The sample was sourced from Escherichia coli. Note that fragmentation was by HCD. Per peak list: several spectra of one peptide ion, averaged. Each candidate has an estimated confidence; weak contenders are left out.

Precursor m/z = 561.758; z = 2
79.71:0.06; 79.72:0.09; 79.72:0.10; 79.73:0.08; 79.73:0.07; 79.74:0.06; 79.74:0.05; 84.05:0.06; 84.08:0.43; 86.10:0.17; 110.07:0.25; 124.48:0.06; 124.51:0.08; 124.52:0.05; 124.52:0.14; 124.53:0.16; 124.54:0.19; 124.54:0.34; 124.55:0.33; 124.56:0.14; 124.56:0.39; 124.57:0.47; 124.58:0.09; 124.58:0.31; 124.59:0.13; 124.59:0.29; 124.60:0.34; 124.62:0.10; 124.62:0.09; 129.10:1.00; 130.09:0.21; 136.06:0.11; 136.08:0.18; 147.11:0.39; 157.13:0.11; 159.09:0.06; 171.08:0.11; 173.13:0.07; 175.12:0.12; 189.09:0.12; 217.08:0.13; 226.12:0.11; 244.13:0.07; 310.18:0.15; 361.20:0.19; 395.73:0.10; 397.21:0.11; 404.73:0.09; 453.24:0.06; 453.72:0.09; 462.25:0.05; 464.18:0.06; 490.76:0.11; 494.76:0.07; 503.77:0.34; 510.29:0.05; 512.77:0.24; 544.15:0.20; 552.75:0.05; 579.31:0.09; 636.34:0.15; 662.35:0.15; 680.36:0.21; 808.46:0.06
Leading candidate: TDKTS(+79.97)LSYK
Estimated confidence: 0.75
Alternatives: TDKT(+79.97)SLSYK (confidence 0.20)
Same sequence; the site is what is uncertain.
From protein: Phosphoribosylformylglycinamidine cyclo-ligase (purM, P08178) | Location: 2-10
Marked peaks, taking the likeliest candidate:
79.71:0.06 [?]; 79.72:0.09 [?]; 79.72:0.10 [?]; 79.73:0.08 [?]; 79.73:0.07 [?]; 79.74:0.06 [?]; 79.74:0.05 [?]; 84.05:0.06 [?]; 84.08:0.43 [K-NH3 immonium]; 86.10:0.17 [L/I immonium]; 110.07:0.25 [?]; 124.48:0.06 [?]; 124.51:0.08 [?]; 124.52:0.05 [?]; 124.52:0.14 [?]; 124.53:0.16 [?]; 124.54:0.19 [?]; 124.54:0.34 [?]; 124.55:0.33 [?]; 124.56:0.14 [?]; 124.56:0.39 [?]; 124.57:0.47 [?]; 124.58:0.09 [?]; 124.58:0.31 [?]; 124.59:0.13 [?]; 124.59:0.29 [?]; 124.60:0.34 [?]; 124.62:0.10 [?]; 124.62:0.09 [?]; 129.10:1.00 [y1-H2O]; 130.09:0.21 [y1-NH3]; 136.06:0.11 [?]; 136.08:0.18 [Y immonium]; 147.11:0.39 [y1]; 157.13:0.11 [?]; 159.09:0.06 [?]; 171.08:0.11 [?]; 173.13:0.07 [?]; 175.12:0.12 [?]; 189.09:0.12 [a2]; 217.08:0.13 [b2]; 226.12:0.11 [?]; 244.13:0.07 [?]; 310.18:0.15 [y2]; 361.20:0.19 [?]; 395.73:0.10 [?]; 397.21:0.11 [y3]; 404.73:0.09 [y7-H3PO4²⁺]; 453.24:0.06 [?]; 453.72:0.09 [y7²⁺]; 462.25:0.05 [y8-H3PO4²⁺]; 464.18:0.06 [?]; 490.76:0.11 [?]; 494.76:0.07 [?]; 503.77:0.34 [?]; 510.29:0.05 [y4]; 512.77:0.24 [prec-H3PO4²⁺]; 544.15:0.20 [?]; 552.75:0.05 [prec-H2O²⁺]; 579.31:0.09 [y5-H3PO4]; 636.34:0.15 [?]; 662.35:0.15 [?]; 680.36:0.21 [y6-H3PO4]; 808.46:0.06 [y7-H3PO4]